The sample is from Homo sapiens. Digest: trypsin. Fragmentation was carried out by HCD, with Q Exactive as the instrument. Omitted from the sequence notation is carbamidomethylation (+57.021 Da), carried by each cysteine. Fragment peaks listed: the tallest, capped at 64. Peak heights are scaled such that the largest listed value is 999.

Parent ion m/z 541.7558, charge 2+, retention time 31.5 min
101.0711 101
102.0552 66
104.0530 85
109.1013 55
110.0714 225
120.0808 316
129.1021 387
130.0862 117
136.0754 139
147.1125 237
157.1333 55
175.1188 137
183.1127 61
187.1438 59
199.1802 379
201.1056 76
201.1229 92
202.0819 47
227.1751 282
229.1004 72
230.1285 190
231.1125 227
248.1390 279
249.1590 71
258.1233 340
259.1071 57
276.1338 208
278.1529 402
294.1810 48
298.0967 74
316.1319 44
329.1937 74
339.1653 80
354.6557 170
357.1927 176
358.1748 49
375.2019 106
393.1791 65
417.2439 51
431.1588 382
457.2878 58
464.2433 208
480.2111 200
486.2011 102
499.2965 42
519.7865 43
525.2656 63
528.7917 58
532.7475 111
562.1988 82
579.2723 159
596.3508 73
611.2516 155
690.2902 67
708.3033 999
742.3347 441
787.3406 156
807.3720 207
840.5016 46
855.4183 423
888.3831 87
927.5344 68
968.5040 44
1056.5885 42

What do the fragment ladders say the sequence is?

At charge 2+, a precursor m/z of 541.7558 gives a neutral mass of 1081.497 Da.

y fragments, read from the C-terminus, starting with one water and one proton (19.018):
y1 147.1125: +128.0947 = K
y2 278.1529: +131.0404 = M
y3 393.1791: +115.0262 = D
y4 480.2111: +87.0320 = S
y5 611.2516: +131.0405 = M
y6 708.3033: +97.0517 = P
y7 807.3720: +99.0687 = V
The last y ion falls 275.13 short of MH+, which corresponds to a mass that would fit F + Q, or K + M(+15.99)

b ions: N-terminus first, starting mass one proton (1.007):
b2 276.1338: +275.1265 = a mass that would fit F + Q, or K + M(+15.99)
b3 375.2019: +99.0681 = V

These singly charged ions give only part of the sequence: <gap 275.1265>VPMSDMK.

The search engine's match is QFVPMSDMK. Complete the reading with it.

Gap 275.1265 -> QF (275.127)
Calculated mass 1081.494 Da; observed 1081.497 Da.

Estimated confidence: 0.99
Labelled peaks: {"a1": 101.0711, "immonium M": 104.0530, "immonium F": 120.0808, "y1-H2O": 129.1021, "y1-NH3": 130.0862, "y1": 147.1125, "PM-CO internal": 201.1056, "PM internal": 229.1004, "a2": 248.1390, "b2-H2O": 258.1233, "b2-NH3": 259.1071, "b2": 276.1338, "y2": 278.1529, "PMS internal": 316.1319, "y6++": 354.6557, "b3-H2O": 357.1927, "b3-NH3": 358.1748, "b3": 375.2019, "y3": 393.1791, "PMSD internal": 431.1588, "y4": 480.2111, "p-H2O++": 532.7475, "PMSDM internal": 562.1988, "y5": 611.2516, "y6-H2O": 690.2902, "y6": 708.3033, "b7-H2O": 787.3406, "y7": 807.3720}